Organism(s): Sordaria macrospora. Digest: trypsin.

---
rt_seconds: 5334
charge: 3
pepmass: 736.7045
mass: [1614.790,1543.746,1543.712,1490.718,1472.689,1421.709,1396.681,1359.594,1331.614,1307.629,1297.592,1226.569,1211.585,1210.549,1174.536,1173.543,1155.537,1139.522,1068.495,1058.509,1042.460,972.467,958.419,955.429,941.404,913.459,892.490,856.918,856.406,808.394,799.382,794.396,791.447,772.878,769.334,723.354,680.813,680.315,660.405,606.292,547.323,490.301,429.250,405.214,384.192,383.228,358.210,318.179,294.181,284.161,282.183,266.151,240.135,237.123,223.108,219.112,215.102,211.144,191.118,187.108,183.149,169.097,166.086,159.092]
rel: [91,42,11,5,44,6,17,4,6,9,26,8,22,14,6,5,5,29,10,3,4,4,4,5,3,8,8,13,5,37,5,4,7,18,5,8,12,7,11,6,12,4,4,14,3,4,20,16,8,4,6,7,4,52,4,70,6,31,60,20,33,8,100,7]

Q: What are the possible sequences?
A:
  AFVSPPQHGHDWLAAPIFAF [99%]

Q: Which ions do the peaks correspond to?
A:
imm(W)	159.092
y1	166.086
int AP	169.097
int PI-CO	183.149
int VS	187.108
a2	191.118
int PI	211.144
b2	219.112
y2	237.123
int AAP	240.135
int VSP-H2O	266.151
int API	282.183
int VSP	284.161
b3	318.179
int PIF	358.210
y3	384.192
b4	405.214
int APIF	429.250
b12++	680.315
b15-NH3++	799.382
b16++	856.406
b10	1058.509
b11-H2O	1155.537
b11	1173.543
b11 13C	1174.536
b13	1472.689
b14	1543.746
b15	1614.790

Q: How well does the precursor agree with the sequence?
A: Error in ppm: -1.6 (calculated m/z 736.7057).